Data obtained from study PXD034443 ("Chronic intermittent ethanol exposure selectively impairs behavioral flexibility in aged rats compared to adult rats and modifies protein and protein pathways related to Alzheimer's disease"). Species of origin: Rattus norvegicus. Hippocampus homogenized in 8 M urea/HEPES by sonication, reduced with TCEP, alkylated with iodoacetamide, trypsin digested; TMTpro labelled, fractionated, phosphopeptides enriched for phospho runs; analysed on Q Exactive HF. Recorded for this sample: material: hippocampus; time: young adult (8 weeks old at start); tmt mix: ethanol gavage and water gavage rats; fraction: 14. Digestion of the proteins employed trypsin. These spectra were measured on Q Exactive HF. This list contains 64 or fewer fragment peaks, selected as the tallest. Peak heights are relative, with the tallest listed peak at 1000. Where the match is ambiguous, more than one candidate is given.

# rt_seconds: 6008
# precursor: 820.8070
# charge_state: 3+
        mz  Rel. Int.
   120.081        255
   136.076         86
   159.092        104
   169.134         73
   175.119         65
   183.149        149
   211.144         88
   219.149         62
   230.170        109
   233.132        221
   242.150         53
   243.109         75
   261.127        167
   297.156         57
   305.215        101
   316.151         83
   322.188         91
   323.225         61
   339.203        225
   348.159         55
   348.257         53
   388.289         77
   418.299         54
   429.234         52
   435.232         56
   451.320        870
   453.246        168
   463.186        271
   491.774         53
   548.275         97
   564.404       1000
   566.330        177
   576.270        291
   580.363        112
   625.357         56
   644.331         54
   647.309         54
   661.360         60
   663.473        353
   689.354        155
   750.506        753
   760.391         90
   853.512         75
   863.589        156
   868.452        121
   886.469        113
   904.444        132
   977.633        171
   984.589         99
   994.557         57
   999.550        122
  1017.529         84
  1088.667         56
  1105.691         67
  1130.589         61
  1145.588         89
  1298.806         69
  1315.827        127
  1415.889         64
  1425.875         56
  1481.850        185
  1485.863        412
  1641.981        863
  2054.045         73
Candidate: M(+15.99)ISDLIASGIQPLQNLSVLK(+304.21)
Estimated probability: 99%
Mods: oxidation on M1 and a TMTpro tag on K20
Explained intensity: 64%
Bond coverage: 16 of 19
Protein match: Maleylacetoacetate isomerase (Gstz1, P57113)
Organism: Rattus norvegicus
Annotation:
183.149  int(PL-CO)
211.144  int(PL)
233.132  a2
242.150  int(IQ)
243.109  int(QN)
261.127  b2
305.215  intact tag
316.151  int(ISD)
339.203  int(IQP)
348.159  b3
429.234  int(ISDL)
451.320  y1
453.246  int(PLQN)
463.186  b4
548.275  a5
564.404  y2
566.330  int(PLQNL)
576.270  b5
625.357  b6-CH4SO
661.360  a6
663.473  y3
689.354  b6
750.506  y4
760.391  b7
863.589  y5
904.444  b9
977.633  y6
1017.529  b10
1088.667  y7-NH3
1105.691  y7
1145.588  b11
1298.806  y9-NH3
1315.827  y9
1425.875  y10-H2O